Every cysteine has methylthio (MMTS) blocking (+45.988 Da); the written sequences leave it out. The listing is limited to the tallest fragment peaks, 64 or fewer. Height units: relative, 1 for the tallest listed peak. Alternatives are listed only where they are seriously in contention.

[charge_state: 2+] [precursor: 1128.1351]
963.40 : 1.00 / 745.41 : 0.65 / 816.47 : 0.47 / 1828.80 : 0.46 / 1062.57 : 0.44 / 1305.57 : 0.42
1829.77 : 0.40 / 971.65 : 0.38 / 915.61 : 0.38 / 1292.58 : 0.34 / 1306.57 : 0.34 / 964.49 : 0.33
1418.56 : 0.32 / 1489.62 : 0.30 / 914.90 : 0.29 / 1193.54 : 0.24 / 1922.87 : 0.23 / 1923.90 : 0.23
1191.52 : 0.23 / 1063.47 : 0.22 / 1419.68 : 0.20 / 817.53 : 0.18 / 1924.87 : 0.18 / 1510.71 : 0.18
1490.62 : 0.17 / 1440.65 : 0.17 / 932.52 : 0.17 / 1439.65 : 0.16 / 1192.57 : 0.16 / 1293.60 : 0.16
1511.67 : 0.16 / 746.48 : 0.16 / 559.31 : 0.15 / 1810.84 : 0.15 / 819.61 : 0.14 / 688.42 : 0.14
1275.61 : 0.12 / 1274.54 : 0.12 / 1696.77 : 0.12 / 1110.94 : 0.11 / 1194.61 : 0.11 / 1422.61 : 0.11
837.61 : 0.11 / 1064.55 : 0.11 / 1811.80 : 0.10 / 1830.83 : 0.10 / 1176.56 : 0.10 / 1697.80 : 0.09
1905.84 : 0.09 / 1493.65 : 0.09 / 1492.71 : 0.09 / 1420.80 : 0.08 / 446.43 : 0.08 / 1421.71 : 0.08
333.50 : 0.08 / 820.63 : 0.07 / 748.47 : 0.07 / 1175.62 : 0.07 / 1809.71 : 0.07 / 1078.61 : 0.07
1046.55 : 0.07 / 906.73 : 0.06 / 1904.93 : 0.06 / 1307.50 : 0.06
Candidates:
#1 TIVLPELALNEVFAGELLSAR [secure]
Mods: none; Calculated monoisotopic mass: 2254.2573 Da; Mass error: -0.7 ppm; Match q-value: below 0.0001; Protein: NAD(+) kinase (BEMITA_LOCUS13144, A0A9P0CE13); Protein positions: 225-245
Labelled peaks:
| m/z | ion |
|---|---|
| 963.40 | y9 |
| 745.41 | y7 or y14 2+ |
| 816.47 | y8 |
| 1828.80 | y17 |
| 1062.57 | y10 |
| 1305.57 | y12 |
| 1829.77 | y17 iso1 |
| 971.65 | y18 2+ |
| 1292.58 | b12 |
| 1306.57 | y12 iso1 |
| 964.49 | y9 iso1 |
| 1418.56 | y13 |
| 1489.62 | y14 |
| 914.90 | y17 2+ |
| 1193.54 | b11 |
| 1922.87 | b18 |
| 1923.90 | b18 iso1 |
| 1191.52 | y11 |
| 1063.47 | y10 iso1 |
| 1419.68 | y13 iso1 |
| 817.53 | y8 iso1 |
| 1510.71 | b14 |
| 1490.62 | y14 iso1 |
| 1440.65 | b13 iso1 |
| 932.52 | b9-H2O |
| 1439.65 | b13 |
| 1192.57 | y11 iso1 |
| 1293.60 | b12 iso1 |
| 1511.67 | b14 iso1 |
| 559.31 | y5 |
| 1810.84 | y17-H2O |
| 688.42 | y6 |
| 1275.61 | b12-NH3 |
| 1274.54 | b12-H2O |
| 1696.77 | b16 |
| 1194.61 | b11 iso1 |
| 1422.61 | b13-NH3 |
| 837.61 | b8 |
| 1811.80 | y17-H2O iso1 |
| 1176.56 | b11-NH3 |
| 1697.80 | b16 iso1 |
| 1905.84 | b18-NH3 |
| 1493.65 | b14-NH3 |
| 1492.71 | b14-H2O |
| 446.43 | y4 |
| 748.47 | b7-H2O |
| 1175.62 | b11-H2O |
| 1809.71 | b17 |
| 1046.55 | b10-H2O |
| 1904.93 | b18-H2O |

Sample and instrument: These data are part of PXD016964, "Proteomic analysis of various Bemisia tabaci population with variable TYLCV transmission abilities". Sampled organism(s): Bemisia tabaci. Conditions of this sample: material: whole adult insects; medium: cotton seedlings. Cleavage enzyme: trypsin. Spectra from LTQ Orbitrap Velos. MS2 resolution: low (0.5 m/z tolerance).